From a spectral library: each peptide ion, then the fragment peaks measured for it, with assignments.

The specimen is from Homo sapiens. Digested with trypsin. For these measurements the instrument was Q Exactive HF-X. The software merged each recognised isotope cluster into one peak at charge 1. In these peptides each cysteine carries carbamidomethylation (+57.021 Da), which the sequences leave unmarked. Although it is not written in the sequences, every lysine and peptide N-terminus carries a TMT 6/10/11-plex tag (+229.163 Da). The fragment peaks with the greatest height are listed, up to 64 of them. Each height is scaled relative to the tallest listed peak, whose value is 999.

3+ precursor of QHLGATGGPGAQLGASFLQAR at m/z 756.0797
<pre>
101.071/109 [immonium Q]
110.071/100 [immonium H]
120.081/83 [immonium F]
155.082/208 [internal GP]
158.093/54 [y1-NH3]
172.108/53 [internal AQ-CO]
175.119/256 [y1]
200.103/59 [internal AQ]
212.104/104 [internal GGP]
226.119/130 [internal PGA]
230.171/395 [tag ion]
234.151/63
242.151/84 [internal QL]
243.146/77
246.157/78 [y2]
248.148/59 [b2²⁺]
255.146/51
269.125/56 [internal GGPG]
283.141/49 [internal GPGA]
325.183/56
330.235/58 [a1]
340.162/91
345.157/52
354.178/186 [internal PGAQ]
357.189/73 [y3-NH3]
358.230/250 [b1]
374.216/80 [y3]
376.277/53
447.755/81 [b7²⁺]
467.294/93 [a2]
487.300/90 [y4]
495.289/506 [b2]
580.378/83 [a3]
608.374/310 [b3]
634.369/98 [y5]
665.395/600 [b4]
708.437/148 [a5]
721.402/202 [y6]
736.432/420 [b5]
792.440/168 [y7]
819.470/275 [b6-H2O]
837.481/147 [b6]
849.460/921 [y8]
876.491/208 [b7-H2O]
894.502/125 [b7]
907.496/64
923.530/47 [a8]
933.514/248 [b8-H2O]
951.524/999 [b8]
962.545/447 [y9]
1030.566/65 [b9-H2O]
1048.577/82 [b9]
1073.579/114 [y10-NH3]
1077.603/182 [a10]
1087.588/114 [b10-H2O]
1090.604/225 [y10]
1105.598/689 [b10]
1148.642/122 [a11]
1161.641/70 [y11]
1176.636/219 [b11]
1193.663/81
1218.661/93 [y12]
1304.695/109 [b12]
1315.715/71 [y13]
</pre>
P(correct): 99%

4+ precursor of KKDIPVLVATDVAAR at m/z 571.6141
<pre>
110.071/12
143.118/12 [internal VA-CO]
158.093/26 [y1-NH3]
169.134/20 [internal PV-CO]
171.113/20 [internal VA]
175.119/97 [y1]
185.165/19 [internal VL-CO]
187.108/12
197.129/21 [internal PV]
213.160/12 [internal VL]
214.198/20
217.082/12 [internal TD]
229.130/29 [y2-NH3]
230.171/57 [tag ion]
246.157/16 [y2]
270.109/17 [internal ATD-H2O]
288.120/23 [internal ATD]
300.167/29 [y3-NH3]
310.213/12 [internal IPV]
316.151/12 [internal TDV]
317.194/47 [y3]
359.193/12
387.188/26 [internal VATD]
416.263/179 [y4]
451.798/44
453.303/15
458.225/10
531.290/71 [y5]
632.338/118 [y6]
685.367/15 [y7-H2O]
703.375/175 [y7]
802.444/100 [y8]
902.589/14
904.596/12
915.529/47 [y9]
961.713/15
987.730/71
1017.681/12
1059.715/999 [b3]
1078.609/13
1111.648/11 [y11]
1114.735/22
1128.810/14
1144.805/26 [a4]
1172.800/320 [b4]
1183.800/11
1185.806/20
1212.800/23
1225.863/168
1241.858/25 [a5]
1269.853/367 [b5]
1340.927/326 [a6]
1368.922/576 [b6]
1438.018/11
1454.011/55 [a7]
1482.006/219 [b7]
1581.076/22 [b8]
</pre>
P(correct): 99%

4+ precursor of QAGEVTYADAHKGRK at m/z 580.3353
<pre>
102.055/72 [immonium E]
110.071/110 [immonium H]
112.087/34 [immonium R-NH3]
136.076/294 [immonium Y]
144.066/31
155.126/38
156.123/31
158.130/33
158.136/39
173.150/57
175.119/206
188.160/34
214.273/213
230.171/670 [tag ion]
248.182/41
255.146/46
272.172/43
330.234/38 [a1]
358.230/90 [b1]
376.276/125 [y1]
380.247/32
429.267/83 [b2]
486.288/62 [b3]
499.818/61
532.288/137
587.337/45 [a4]
615.332/347 [b4]
714.399/84 [b5]
716.068/48
716.735/31
721.454/52
752.375/89
797.496/43
815.447/79 [b6]
853.004/38
1003.534/31
1137.730/61 [y6-NH3]
1154.754/713 [y6]
1160.241/36
1164.578/52 [b9]
1252.756/44 [y7-NH3]
1269.778/75 [y7]
1271.760/69
1324.799/42
1340.819/198 [y8]
1363.695/88
1391.694/72
1427.697/33
1455.689/56
1503.884/147 [y9]
1581.915/176
1584.930/127
1587.908/38 [y10-NH3]
1604.929/144 [y10]
1675.875/288
1740.048/821
1962.074/96
1962.102/36
2143.183/85
2163.204/441
2301.299/85
2319.327/999
2587.585/48
2741.690/254
</pre>
P(correct): 99%

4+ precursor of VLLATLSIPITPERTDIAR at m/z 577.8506
<pre>
102.055/138 [immonium E]
110.071/201
112.087/101 [immonium R-NH3]
116.071/76
120.081/446
124.087/77
136.076/125
155.082/85
158.093/144 [y1-NH3]
159.092/88
173.129/203 [internal LS-CO]
175.119/713 [y1]
183.113/92 [internal LS-H2O]
183.150/898 [internal IP-CO]
187.145/146 [internal TL-CO]
199.108/76 [internal TP]
201.124/80 [internal LS]
211.145/403 [internal IP]
215.140/141 [internal TL]
229.130/89 [y2-NH3]
230.171/956 [tag ion]
246.157/66 [y2]
248.182/148
268.166/74
284.162/182
301.245/212 [a1]
312.193/156 [internal PIT]
329.240/623 [b1]
343.255/188
359.241/518 [y3]
366.178/79
376.277/455
414.292/383
417.178/114
442.324/899 [b2]
475.345/397
527.380/72
527.413/70 [a3]
555.408/999 [b3]
568.367/202
575.317/75 [y5]
582.253/70
588.430/147
626.446/908 [b4]
683.467/110
699.501/96 [a5]
709.483/461 [b5-H2O]
727.494/511 [b5]
731.417/96 [y6]
794.573/93
830.464/207
897.481/89
909.600/276 [b7-H2O]
910.466/223
940.487/357 [y8-NH3]
957.514/213 [y8]
1014.535/73
1030.543/111
1041.536/171 [y9-NH3]
1058.562/200 [y9]
1171.646/118 [y10]
1224.671/109
1268.699/854 [y11]
1468.820/103 [y13]
</pre>
P(correct): 99%

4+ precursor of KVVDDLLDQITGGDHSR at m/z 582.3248
<pre>
101.071/54 [immonium Q]
110.072/122 [immonium H]
120.081/81
133.061/35
136.076/26
158.093/11 [y1-NH3]
159.092/15
174.067/10
175.119/73 [y1]
197.129/15
225.099/13 [internal HS]
229.119/22 [internal DL]
230.171/108 [tag ion]
244.093/24 [internal DQ]
248.182/36
262.152/30 [y2]
272.172/21
312.157/14
339.143/12
367.137/12 [internal GGDH]
376.277/55
381.200/11 [y3-H2O]
382.185/17 [y3-NH3]
399.211/177 [y3]
440.190/12
440.774/11
447.314/29
468.185/13
477.325/14
494.803/11
495.305/25
514.238/15 [y4]
559.435/12 [a1]
571.260/37 [y5]
587.429/23 [b1]
628.281/177 [y6]
658.504/14 [a2]
685.304/16
686.498/34 [b2]
711.319/22 [y7-H2O]
712.303/19 [y7-NH3]
729.330/260 [y7]
785.567/40 [b3]
842.414/39 [y8]
900.594/142 [b4]
943.638/32
997.610/11 [b5-H2O]
1015.622/999 [b5]
1100.711/34 [a6]
1128.706/451 [b6]
1199.694/13
1201.699/15
1213.796/31 [a7]
1241.791/133 [b7]
1356.818/411 [b8]
1373.846/68
1456.876/21 [a9]
1484.877/69 [b9]
</pre>
P(correct): 99%